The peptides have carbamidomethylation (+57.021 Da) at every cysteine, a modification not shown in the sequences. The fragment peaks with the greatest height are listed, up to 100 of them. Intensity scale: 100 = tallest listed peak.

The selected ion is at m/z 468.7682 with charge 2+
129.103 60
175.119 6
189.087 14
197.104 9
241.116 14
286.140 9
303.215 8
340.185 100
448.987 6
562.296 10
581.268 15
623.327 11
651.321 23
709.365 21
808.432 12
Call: KVFSGDRK (high)
Share of listed intensity explained: 35%
Bonds covered: 4 of 7
Organism: Equus caballus
Stretches of unproven order: S4-D6, R7-K8
Peak labels: 129.103: y1-H2O; 303.215: y2; 562.296: y5; 709.365: y6; 808.432: y7

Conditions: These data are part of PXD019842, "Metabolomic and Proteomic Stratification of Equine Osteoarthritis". Species: Equus caballus. Experimental condition: material: synovial fluid; extract: native (no depletion). The proteins had been digested by trypsin. Instrument of acquisition: Q Exactive.